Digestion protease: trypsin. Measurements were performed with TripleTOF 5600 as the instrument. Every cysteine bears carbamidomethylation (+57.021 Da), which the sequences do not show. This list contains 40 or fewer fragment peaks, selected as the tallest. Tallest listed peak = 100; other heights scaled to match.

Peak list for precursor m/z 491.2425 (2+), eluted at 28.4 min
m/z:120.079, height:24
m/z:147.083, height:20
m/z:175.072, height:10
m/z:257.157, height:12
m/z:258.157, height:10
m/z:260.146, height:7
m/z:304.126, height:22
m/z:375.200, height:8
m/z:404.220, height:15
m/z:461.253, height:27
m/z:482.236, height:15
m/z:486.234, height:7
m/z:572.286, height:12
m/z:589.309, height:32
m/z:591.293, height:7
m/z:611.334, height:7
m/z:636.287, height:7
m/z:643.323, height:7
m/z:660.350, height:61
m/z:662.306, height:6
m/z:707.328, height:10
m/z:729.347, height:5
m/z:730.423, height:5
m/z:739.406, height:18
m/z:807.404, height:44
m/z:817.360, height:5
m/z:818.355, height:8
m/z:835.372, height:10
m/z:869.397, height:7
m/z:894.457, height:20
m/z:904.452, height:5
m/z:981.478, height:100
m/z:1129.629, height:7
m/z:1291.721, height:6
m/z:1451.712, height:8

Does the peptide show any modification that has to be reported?
None.

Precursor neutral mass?
A neutral mass of 980.470 Da follows from (m/z − 1.00728) × 2.

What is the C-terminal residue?
Lysine, i.e. K.

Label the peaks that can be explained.
y3+ +WQK = 461.253; y4+ +Q = 589.309; y5+ +A = 660.350; y6+ +F = 807.404; y7+ +S = 894.457; b2+ +SS = 175.072; b6+ = 707.328; b7+ +Q = 835.372; y4-NH3+ = 572.286; y5-NH3+ = 643.323; b3-H2O+ = 304.126; b7-H2O+ = 817.360; b7-NH3+ = 818.355; prec-H2O++ = 482.236; prec+ = 981.478; imm. F = 120.079

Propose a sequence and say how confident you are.
SSFAQWQK (99%)

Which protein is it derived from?
V-type proton ATPase subunit C 2 (Atp6v1c2, Q99L60), residues 191 to 198.

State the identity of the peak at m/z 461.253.
mz=461.253; ion=y3+; description=the last 3 residues (WQK), charge 1+